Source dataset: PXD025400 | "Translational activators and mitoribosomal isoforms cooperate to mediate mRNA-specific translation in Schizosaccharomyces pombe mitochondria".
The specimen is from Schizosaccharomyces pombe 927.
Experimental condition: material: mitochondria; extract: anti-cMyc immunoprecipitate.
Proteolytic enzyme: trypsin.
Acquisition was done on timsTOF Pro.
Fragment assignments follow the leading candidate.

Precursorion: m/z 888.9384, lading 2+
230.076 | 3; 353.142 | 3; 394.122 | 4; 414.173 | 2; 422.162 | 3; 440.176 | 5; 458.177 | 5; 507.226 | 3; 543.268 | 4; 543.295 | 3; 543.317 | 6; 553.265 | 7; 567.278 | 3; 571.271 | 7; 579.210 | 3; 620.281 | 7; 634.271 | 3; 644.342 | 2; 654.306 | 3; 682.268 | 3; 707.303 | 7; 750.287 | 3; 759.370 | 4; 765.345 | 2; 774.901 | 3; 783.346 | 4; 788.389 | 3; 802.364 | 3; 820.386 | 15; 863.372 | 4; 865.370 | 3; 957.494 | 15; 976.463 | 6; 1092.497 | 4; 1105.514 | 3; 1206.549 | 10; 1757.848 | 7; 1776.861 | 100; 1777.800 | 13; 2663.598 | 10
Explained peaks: 543.317 y5, 957.494 y9, 230.076 b2, 579.210 b5, 707.303 b6, 820.386 b7
Top candidate: NDFDSKLPESTPAVEK - 90%
Mods: none | Molecular formula: C77H121N19O29 | Share of listed intensity explained: 16% | From protein: Vesicle-associated membrane protein-associated protein scs2 (scs2, O60119) | Organism: Schizosaccharomyces pombe | Precursor neutral mass: 1775.862 Da | Stretches of unproven order: N1-D2, F3-S5, P8-T11, P12-K16
Apparently also in the isolation window: SDGPTITELNENETEK [z=2] - 571.271 b6, 976.463 y8, 1105.514 y9, 1206.549 y10